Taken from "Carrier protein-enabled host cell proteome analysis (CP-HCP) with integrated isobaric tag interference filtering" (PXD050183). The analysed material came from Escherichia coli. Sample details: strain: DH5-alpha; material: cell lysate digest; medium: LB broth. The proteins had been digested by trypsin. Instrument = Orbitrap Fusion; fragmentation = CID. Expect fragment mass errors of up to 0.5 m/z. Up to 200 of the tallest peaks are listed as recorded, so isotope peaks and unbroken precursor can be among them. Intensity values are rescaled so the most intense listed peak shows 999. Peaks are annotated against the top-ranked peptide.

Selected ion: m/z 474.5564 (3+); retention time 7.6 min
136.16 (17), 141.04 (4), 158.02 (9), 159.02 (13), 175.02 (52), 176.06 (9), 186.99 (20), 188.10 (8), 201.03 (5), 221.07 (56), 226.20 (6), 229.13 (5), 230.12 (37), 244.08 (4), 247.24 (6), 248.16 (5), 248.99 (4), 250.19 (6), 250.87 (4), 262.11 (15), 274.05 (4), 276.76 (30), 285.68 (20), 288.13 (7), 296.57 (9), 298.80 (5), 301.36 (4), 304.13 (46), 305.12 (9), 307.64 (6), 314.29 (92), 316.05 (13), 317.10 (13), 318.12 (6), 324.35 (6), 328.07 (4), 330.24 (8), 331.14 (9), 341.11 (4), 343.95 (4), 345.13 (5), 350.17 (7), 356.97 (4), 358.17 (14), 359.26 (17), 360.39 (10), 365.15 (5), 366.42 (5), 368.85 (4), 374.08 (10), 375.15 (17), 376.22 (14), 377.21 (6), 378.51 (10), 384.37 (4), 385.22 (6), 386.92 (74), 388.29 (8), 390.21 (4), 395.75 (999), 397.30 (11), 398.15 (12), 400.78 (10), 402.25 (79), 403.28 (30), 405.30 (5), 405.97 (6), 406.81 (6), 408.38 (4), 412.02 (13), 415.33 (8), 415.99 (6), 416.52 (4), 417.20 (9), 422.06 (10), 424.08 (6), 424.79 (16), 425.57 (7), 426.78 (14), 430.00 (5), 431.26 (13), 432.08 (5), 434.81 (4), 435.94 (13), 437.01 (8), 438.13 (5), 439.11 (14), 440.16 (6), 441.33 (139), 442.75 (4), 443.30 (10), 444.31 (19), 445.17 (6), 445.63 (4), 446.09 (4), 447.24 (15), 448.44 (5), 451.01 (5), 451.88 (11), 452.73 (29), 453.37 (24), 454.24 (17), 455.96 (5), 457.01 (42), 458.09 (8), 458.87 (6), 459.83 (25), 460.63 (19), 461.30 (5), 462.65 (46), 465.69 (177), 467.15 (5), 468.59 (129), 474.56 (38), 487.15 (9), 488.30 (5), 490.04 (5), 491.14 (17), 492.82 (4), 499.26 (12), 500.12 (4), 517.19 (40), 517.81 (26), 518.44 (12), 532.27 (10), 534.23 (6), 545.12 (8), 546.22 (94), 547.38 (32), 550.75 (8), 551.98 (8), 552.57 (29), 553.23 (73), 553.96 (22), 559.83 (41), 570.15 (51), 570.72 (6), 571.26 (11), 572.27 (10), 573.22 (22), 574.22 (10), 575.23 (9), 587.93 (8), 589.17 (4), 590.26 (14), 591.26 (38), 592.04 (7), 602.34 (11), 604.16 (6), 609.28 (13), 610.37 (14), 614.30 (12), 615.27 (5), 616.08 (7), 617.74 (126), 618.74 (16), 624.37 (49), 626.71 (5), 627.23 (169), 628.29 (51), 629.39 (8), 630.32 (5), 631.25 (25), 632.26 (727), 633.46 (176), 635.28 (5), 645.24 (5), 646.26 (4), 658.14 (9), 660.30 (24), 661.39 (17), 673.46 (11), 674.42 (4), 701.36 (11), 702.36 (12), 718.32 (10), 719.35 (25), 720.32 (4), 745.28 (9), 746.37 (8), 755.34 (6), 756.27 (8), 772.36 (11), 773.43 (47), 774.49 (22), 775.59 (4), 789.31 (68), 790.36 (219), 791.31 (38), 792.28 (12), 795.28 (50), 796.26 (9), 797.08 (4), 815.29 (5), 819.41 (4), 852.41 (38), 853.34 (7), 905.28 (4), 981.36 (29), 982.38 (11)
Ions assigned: 175.02 y1 +R | 304.13 y2 +E | 441.33 y3 +H | 221.07 y3(2+) | 570.15 y4 +E | 285.68 y4(2+) | 627.23 y5 +G | 314.29 y5(2+) | 790.36 y6 +Y | 395.75 y6(2+) | 453.37 y7(2+) +D | 517.19 b3 +(+229.16)-EGT | 632.26 b4 +D | 795.28 b5 +Y | 852.41 b6 +G | 981.36 b7 +E | 559.83 b8(2+) +H | 624.37 b9(2+) +E | 553.23 y4-17 | 468.59 precursor-18(3+) | 628.29 y5 isotope | 633.46 b4 isotope | 791.31 y6 isotope | 796.26 b5 isotope | 853.34 b6 isotope | 982.38 b7 isotope
Shortlist:
* (+229.16)-EGTDYGEHER	firm, 99%
Chemical formula: C56[13C]4H89N16[15N]O23
Monoisotopic mass: 1420.6422 Da
Precursor error: +3.6 ppm
Share of listed intensity explained: 58%
Protein: UPF0270 protein YheU (yheU, P67626)
Observed mass: 1420.647 Da